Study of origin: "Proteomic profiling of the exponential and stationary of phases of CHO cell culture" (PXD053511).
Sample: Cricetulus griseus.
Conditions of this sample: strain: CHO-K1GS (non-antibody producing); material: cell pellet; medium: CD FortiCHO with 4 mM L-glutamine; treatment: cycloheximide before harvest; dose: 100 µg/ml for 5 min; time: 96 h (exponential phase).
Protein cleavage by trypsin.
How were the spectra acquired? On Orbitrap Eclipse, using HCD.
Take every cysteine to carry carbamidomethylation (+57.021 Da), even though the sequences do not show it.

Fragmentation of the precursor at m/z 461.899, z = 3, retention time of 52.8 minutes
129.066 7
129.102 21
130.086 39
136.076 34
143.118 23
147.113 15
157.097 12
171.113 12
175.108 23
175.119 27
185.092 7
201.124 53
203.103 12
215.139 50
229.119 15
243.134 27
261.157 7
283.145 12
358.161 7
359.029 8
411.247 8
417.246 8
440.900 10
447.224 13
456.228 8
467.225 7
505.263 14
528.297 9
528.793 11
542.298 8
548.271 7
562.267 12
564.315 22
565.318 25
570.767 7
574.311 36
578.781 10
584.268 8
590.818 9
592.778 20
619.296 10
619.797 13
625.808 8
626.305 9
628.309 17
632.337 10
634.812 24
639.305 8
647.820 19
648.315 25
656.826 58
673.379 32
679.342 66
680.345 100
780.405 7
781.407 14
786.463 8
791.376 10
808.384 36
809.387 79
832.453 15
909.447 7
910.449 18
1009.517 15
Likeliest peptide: FGVFLS[Formyl]EVSENK
Confidence: 50%
Also possible: FGVFLSEVS[Formyl]ENK (confidence 10%); [Formyl]-FGVFLSEVSENK (confidence 5%)
Precursor neutral mass: 1382.675 Da
Fragment annotation, assuming the first:
- 679.342: b6
- 130.086: y1-NH3
- 808.384: b7
- 564.315: b5
- 129.102: y1-H2O
- 147.113: y1
- 456.228: prec-NH3(3+)
- 467.225: y8(2+)
- 261.157: y2